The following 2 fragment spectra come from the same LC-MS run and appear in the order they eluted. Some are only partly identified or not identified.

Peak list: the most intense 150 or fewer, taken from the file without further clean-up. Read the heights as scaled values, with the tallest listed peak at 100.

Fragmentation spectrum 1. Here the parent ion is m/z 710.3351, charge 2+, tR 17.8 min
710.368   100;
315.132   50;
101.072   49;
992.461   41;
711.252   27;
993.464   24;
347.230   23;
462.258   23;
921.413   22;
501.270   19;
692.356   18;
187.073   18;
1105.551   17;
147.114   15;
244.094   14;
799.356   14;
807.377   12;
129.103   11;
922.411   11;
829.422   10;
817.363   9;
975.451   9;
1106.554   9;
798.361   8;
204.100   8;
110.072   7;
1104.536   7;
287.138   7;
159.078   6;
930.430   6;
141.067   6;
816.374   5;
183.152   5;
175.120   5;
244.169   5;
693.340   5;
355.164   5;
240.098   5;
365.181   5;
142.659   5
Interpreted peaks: y1 at 147.11, y3 at 347.23, y4 at 462.26, y6 at 692.36, y7 at 807.38, y8 at 921.41, y9 at 992.46, y10 at 1105.55, b2 at 187.07, b3 at 315.13, y1-H2O at 129.10, a2 at 159.08, a3 at 287.14, internal DQ at 244.09, Imm-Q at 101.07, y8+i at 922.41, y9+i at 993.46, y10+i at 1106.55
Leading candidate: ADQLANDTEN(+0.98)SIK (tentative, 50%); or ADQLANDTEN(+0.98)SLK (tentative, 50%)
Mass alone cannot separate the I and L versions.

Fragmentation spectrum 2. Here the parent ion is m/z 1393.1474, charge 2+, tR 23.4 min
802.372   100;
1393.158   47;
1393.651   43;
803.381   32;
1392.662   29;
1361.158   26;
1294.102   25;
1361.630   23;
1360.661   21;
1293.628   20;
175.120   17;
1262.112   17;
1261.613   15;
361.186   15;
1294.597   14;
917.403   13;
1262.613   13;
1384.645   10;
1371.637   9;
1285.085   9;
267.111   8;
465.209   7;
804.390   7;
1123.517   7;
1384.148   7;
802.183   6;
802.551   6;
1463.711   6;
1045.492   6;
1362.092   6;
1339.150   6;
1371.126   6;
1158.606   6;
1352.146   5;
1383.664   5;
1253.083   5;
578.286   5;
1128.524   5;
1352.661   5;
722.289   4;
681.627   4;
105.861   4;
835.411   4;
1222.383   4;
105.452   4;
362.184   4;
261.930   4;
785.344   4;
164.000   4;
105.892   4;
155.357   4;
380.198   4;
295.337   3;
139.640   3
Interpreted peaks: y1 at 175.12, y3 at 361.19, y7 at 802.37, y8 at 917.40, y9 at 1045.49, y13 at 1463.71, b4 at 465.21, b5 at 578.29, b7 at 835.41, y7-NH3 at 785.34, y23-NH3²⁺ at 1285.09, parent-H2O²⁺ at 1383.66, parent-NH3²⁺ at 1384.15, internal HE at 267.11, y7+i at 803.38, y7+2i at 804.39, parent-NH3²⁺+i at 1384.65
Leading candidate: TPHEIQEANSVDM(+15.99)SALKDPQTDADR picked at isotope +1 (fairly confident, 85%)
PTMs: oxidation on M13
Formula: C113H182N34O46S
Backbone bonds with an ion: 9 of 24
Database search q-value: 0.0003

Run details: Sample organism: Saccharomyces cerevisiae. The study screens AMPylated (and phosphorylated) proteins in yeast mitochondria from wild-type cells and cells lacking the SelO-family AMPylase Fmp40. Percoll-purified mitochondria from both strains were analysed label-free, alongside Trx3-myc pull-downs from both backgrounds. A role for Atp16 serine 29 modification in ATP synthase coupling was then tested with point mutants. The digesting enzyme was trypsin. The data were collected using HCD fragmentation.